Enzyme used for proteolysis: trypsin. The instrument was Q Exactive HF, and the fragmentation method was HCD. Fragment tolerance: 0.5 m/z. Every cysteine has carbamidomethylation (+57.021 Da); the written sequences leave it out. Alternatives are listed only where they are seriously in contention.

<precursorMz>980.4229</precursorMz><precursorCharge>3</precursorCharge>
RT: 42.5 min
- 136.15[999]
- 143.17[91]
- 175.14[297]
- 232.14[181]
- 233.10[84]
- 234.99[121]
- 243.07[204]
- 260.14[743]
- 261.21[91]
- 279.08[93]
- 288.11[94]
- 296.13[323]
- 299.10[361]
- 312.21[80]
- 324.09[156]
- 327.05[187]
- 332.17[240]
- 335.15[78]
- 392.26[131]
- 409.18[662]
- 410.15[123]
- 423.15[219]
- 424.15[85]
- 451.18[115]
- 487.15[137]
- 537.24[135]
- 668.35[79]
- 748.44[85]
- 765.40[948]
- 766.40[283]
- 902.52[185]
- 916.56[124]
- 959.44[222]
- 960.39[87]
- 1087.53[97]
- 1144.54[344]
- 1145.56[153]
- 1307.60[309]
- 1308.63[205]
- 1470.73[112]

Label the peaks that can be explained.
  175.14 y1 +R
  312.21 y2 +H
  409.18 y3 +P
  537.24 y4 +K
  668.35 y5 +M
  335.15 y5++
  765.40 y6 +P
  902.52 y7 +H
  959.44 y8 +G
  1087.53 y9 +Q
  1144.54 y10 +G
  1307.60 y11 +Y
  1470.73 y12 +Y
  260.14 b2 +VC
  423.15 b3 +Y
  392.26 y3-NH3
  748.44 y6-NH3
  243.07 b2-NH3
  232.14 a2
  136.15 imm Y
  410.15 y3 isotope
  424.15 b3 isotope
  766.40 y6 isotope
  960.39 y8 isotope
  1145.56 y10 isotope
  1308.63 y11 isotope

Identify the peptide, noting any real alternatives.
VCYYYDGDVGNYYYGQGHPMKPHR - very high

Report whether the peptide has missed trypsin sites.
Missed sites: 0.

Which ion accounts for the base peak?
The ion at m/z 136.15 is imm Y, corresponding to the immonium ion of tyrosine.